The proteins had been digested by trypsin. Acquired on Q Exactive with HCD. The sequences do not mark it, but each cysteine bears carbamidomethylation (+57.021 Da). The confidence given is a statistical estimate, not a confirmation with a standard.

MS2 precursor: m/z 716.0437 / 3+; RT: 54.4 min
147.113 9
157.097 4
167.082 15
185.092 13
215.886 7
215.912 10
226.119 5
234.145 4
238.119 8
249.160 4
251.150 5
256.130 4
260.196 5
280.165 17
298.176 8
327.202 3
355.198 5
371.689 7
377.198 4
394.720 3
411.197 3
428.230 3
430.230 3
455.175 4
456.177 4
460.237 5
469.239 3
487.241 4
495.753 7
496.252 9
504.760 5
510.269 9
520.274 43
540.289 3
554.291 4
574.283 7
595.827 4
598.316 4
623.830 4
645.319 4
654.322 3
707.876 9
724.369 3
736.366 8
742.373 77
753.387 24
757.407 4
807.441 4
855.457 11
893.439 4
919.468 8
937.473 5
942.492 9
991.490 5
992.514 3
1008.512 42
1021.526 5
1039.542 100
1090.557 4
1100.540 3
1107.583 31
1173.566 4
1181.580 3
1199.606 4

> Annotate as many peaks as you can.
147.11 y1, 157.10 int(PS-CO), 167.08 int(PS-H2O), 185.09 int(PS), 226.12 b2-H2O, 238.12 int(PSA-H2O), 256.13 int(PSA), 280.17 int(PSL-H2O), 298.18 int(PSL), 355.20 y3-H2O, 371.69 y8^2, 377.20 b7^2, 411.20 int(PQAN), 428.23 y9^2, 430.23 y4, 460.24 b9-H2O^2, 469.24 b4, 495.75 b10-H2O^2, 496.25 b10-NH3^2, 504.76 b10^2, 510.27 int(PQANV), 520.27 y11^2, 554.29 b11^2, 574.28 y6, 645.32 y7, 654.32 b6, 724.37 y8-H2O, 736.37 b7-NH3, 742.37 y8, 753.39 b7, 855.46 y9, 919.47 b9-H2O, 937.47 b9, 942.49 y10, 991.49 b10-NH3, 1008.51 b10, 1021.53 y11-H2O, 1039.54 y11, 1090.56 b11-NH3, 1107.58 b11

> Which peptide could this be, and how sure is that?
DKPQANVPSAVPSLPAGSGPEK
Match confidence: 99%